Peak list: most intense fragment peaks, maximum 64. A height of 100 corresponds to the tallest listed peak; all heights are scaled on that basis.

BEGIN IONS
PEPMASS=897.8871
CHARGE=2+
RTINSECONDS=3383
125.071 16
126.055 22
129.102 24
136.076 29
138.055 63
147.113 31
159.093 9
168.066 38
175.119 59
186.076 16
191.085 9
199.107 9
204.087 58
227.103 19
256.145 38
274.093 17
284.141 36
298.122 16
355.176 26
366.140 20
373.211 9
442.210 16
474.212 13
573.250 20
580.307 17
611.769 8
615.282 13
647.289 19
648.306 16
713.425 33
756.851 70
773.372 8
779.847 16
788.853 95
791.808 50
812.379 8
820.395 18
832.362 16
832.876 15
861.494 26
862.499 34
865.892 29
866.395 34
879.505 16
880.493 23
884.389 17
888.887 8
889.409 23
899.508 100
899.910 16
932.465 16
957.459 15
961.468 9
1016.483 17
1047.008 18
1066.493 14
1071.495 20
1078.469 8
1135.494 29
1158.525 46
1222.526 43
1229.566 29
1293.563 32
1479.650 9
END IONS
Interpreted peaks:
175.12: y1 +R
884.39: y7
1078.47: y9 +GH
1135.49: y10 +G
1222.53: y11 +S
611.77: y11++
1293.56: y12 +A
647.29: y12++
1479.65: y13 +W
788.85: y14++ +P
832.36: y15++ +S
573.25: b5
820.40: y7-CH4SO
866.40: y7-H2O
957.46: y8-CH4SO
1071.50: y10-CH4SO
1158.53: y11-CH4SO
1229.57: y12-CH4SO
615.28: y12-CH4SO++
756.85: y14-CH4SO++
779.85: y14-H2O++
298.12: b3-H2O
191.09: a2
865.89: precursor-CH4SO++
888.89: precursor-H2O++
355.18: int(PWA)
442.21: int(SPWA)
159.09: immonium W
ID: MSPWASGGHFM(+15.99)NTAER
Confidence: firm, 99%
Mods: oxidation on M11
Elemental formula: C76H111N23O24S2
Matched intensity: 44%
Backbone bonds with an ion: 9 of 15
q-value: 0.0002
From protein: Beta-1,3-N-acetylglucosaminyltransferase lunatic fringe (LFNG, Q8NES3)
Location: 269-284
Taxon: Homo sapiens
Order taken from the database: G8-H9, F10-E15

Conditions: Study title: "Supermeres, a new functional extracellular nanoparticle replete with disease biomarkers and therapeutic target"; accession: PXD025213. The sample under study is from Homo sapiens. Digestion of the proteins employed trypsin. Setup: Q Exactive Plus, HCD.